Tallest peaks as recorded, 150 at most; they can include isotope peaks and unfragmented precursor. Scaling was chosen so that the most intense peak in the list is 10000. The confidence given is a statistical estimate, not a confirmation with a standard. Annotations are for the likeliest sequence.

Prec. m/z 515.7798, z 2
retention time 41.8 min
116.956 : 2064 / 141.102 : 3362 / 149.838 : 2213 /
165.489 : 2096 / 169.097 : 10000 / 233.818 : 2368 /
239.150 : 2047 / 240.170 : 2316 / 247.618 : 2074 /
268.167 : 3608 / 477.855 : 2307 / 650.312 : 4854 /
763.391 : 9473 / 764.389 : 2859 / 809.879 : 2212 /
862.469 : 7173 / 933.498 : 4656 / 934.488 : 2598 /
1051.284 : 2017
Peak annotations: y5+ (650.312) | y6+ +I (763.391) | y7+ +V (862.469) | y8+ +A (933.498) | b2+ +PA (169.097) | b3+ +V (268.167) | a2+ (141.102) | a3+ (240.170) | y6+ isotope (764.389)
Possible identities: {"PAVIVNMMR": 0.99}
Calculated monoisotopic mass: 1029.5463 Da
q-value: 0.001
Protein match: 3-methyl-2-oxobutanoate dehydrogenase subunit VorB (CPZ25_019420, A0A4P9CEP2)
Position in protein: 98-106
Neutral mass: 1029.545 Da
Termini: one end was not made by the enzyme
Stretches of unproven order: V5-R9

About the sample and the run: The biological source of the sample is Eubacterium maltosivorans. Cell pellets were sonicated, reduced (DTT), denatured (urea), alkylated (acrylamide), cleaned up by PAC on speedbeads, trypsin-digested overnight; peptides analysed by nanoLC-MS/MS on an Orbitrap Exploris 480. Sample conditions: material: cells; medium: basal medium with 2.5 g/L peptone and 2.5 g/L yeast extract; treatment: betaine; dose: 20 mM; time: late exponential phase. Proteins were subjected to digestion with trypsin. Fragmentation by HCD; spectra measured on Orbitrap Exploris 480.